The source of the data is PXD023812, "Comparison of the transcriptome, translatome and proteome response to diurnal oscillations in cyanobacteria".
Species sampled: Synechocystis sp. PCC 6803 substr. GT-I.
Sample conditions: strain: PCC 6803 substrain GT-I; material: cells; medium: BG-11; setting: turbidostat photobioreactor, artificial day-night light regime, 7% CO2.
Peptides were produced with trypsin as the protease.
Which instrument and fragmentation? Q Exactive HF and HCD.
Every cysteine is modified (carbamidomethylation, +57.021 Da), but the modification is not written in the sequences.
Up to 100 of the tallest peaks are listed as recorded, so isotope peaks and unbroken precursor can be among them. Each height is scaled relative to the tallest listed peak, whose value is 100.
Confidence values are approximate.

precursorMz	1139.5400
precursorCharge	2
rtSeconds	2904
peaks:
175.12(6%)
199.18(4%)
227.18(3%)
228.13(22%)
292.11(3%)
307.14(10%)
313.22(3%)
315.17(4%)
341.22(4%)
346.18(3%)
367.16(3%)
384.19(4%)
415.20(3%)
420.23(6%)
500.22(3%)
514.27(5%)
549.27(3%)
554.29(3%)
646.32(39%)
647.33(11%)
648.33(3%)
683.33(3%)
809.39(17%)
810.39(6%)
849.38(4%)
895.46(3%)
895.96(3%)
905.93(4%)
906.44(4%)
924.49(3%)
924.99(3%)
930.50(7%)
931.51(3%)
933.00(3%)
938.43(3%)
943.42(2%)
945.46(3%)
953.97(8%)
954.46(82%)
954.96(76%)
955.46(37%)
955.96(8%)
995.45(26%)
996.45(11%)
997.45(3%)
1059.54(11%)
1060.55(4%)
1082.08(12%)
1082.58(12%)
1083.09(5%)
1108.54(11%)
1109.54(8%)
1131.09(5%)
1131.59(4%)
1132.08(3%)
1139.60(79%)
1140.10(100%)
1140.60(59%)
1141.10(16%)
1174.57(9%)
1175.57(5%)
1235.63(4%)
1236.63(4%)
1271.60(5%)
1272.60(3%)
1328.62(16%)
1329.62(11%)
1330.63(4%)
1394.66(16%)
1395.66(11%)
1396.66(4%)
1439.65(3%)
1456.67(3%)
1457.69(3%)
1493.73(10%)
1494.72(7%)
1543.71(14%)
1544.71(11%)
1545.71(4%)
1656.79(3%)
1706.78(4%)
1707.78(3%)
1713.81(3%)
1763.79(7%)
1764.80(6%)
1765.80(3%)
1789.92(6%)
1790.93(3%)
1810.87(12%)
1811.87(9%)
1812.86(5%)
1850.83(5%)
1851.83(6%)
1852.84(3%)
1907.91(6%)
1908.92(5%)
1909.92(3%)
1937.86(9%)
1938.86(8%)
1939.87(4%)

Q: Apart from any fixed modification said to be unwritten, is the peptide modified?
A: No reportable modification.

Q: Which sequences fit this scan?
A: GGIISSGYSQGYIGEYPELCK
Probability correct: 0.99

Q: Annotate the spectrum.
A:
228.13  b3
307.14  y2
313.22  a4
341.22  b4
420.23  y3
500.22  int(PELC)
549.27  y4
554.29  b7-H2O
646.32  y5
647.33  y5 13C
648.33  y5 13C2
809.39  y6
810.39  y6 13C
938.43  y7
995.45  y8
996.45  y8 13C
997.45  y8 13C2
1108.54  y9
1109.54  y9 13C
1271.60  y10
1272.60  y10 13C
1328.62  y11
1329.62  y11 13C
1330.63  y11 13C2
1439.65  y12-NH3
1456.67  y12
1457.69  y12 13C
1543.71  y13
1544.71  y13 13C
1545.71  y13 13C2
1706.78  y14
1707.78  y14 13C
1763.79  y15
1764.80  y15 13C
1765.80  y15 13C2
1850.83  y16
1851.83  y16 13C
1852.84  y16 13C2
1937.86  y17
1938.86  y17 13C
1939.87  y17 13C2

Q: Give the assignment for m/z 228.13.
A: The ion b3 accounts for m/z 228.13: the first 3 residues (GGI), charge 1+.

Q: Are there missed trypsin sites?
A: Missed sites: 0.

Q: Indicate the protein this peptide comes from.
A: Slr1616 protein (slr1616, P72894), residues 233 to 253.